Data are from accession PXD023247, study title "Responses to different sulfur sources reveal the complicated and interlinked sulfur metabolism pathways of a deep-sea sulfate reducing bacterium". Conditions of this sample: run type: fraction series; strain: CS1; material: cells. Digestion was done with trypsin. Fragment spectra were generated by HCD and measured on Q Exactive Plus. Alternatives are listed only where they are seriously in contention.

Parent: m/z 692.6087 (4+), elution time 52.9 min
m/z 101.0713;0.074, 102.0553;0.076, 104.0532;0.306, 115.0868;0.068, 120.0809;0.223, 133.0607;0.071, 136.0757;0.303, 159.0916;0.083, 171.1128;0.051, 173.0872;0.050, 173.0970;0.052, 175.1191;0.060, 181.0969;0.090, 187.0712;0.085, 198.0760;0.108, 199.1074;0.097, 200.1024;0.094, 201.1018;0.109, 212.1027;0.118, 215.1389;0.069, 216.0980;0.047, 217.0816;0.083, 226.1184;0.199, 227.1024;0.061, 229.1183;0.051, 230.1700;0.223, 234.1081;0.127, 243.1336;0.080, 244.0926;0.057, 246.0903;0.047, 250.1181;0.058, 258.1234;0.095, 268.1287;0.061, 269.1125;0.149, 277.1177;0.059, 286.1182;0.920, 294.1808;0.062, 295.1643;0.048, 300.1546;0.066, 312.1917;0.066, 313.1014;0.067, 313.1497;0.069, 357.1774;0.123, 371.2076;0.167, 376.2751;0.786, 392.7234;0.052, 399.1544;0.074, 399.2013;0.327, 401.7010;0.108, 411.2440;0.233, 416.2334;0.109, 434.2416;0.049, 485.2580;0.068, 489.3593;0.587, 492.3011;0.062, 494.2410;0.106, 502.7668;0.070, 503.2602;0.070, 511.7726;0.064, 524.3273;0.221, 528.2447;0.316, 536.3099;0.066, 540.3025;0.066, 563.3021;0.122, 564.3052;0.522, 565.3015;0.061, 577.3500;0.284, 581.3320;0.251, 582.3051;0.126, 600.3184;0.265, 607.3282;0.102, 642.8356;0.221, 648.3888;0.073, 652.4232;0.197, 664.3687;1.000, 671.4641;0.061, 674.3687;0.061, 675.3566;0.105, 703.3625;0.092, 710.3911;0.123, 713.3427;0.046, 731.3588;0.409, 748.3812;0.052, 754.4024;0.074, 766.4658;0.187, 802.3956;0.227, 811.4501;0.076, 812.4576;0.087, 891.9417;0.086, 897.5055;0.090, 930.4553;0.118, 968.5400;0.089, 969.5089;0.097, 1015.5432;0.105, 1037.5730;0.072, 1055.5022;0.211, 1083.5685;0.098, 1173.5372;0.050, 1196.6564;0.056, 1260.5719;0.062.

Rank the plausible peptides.
1) [TMT6plex]-EGPSMAQGGESPTLIDAMNYLK[TMT6plex] 0.99

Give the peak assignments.
* 101.0713 = immonium Q
* 102.0553 = immonium E
* 104.0532 = immonium M
* 136.0757 = immonium Y
* 230.1700 = intact tag
* 244.0926 = int. GGE
* 294.1808 = int. PTL-H2O
* 300.1546 = int. IDA
* 312.1917 = int. PTL
* 376.2751 = y(1)
* 416.2334 = b(2)
* 489.3593 = y(2)
* 540.3025 = int. PTLID
* 582.3051 = b(4)-H2O
* 600.3184 = b(4)
* 652.4232 = y(3)
* 703.3625 = a(5)
* 713.3427 = b(5)-H2O
* 731.3588 = b(5)
* 766.4658 = y(4)
* 802.3956 = b(6)
* 897.5055 = y(5)
* 930.4553 = b(7)
* 968.5400 = y(6)
* 1083.5685 = y(7)
* 1173.5372 = b(10)
* 1196.6564 = y(8)
* 1260.5719 = b(11)

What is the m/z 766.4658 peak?
mz=766.4658; ion=y(4); description=the last 4 residues (NYLK), charge 1+

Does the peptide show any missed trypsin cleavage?
There are none.

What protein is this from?
Hydantoinase/oxoprolinase family protein (DQK91_07340, A0A6P1ZMB1), residues 323 to 344.